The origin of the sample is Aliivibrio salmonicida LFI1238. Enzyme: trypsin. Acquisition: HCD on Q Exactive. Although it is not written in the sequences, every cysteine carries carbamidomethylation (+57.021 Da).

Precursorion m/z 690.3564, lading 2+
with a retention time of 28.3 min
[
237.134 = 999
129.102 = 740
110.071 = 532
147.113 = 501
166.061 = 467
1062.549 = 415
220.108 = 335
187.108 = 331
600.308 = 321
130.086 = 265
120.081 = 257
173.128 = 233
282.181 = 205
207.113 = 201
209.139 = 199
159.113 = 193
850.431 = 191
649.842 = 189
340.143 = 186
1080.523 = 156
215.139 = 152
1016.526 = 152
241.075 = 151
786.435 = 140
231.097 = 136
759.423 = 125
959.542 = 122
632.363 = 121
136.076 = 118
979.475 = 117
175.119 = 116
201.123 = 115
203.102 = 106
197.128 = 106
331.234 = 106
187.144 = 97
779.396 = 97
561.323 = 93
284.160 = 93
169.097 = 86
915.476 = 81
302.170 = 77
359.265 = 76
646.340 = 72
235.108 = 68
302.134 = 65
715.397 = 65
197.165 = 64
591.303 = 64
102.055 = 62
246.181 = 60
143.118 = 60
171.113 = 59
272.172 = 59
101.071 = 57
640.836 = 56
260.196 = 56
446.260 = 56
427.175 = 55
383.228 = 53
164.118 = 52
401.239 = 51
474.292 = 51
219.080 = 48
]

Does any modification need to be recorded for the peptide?
Yes. Present: oxidation on M7.

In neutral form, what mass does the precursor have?
Using (m/z − 1.00728) × 2, the mass is 1378.698 Da.

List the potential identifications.
VSITEAM(+15.99)ASDLVK [firm]

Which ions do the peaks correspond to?
y1 (147.113); y2 (246.181); y3 (359.265); y4 (474.292); y5 (561.323); y6 (632.363); y7 (779.396); y8 (850.431); y9 (979.475); y10 (1080.523); b2 (187.108); b4 (401.239); y1-H2O (129.102); y1-NH3 (130.086); y7-CH4SO (715.397); y8-CH4SO (786.435); y9-CH4SO (915.476); y10-CH4SO (1016.526); b2-H2O (169.097); b3-H2O (282.181); b4-H2O (383.228); a2 (159.113); internal-SIT-H2O (284.160); internal-TEA (302.134); internal-SIT (302.170); Imm-E (102.055)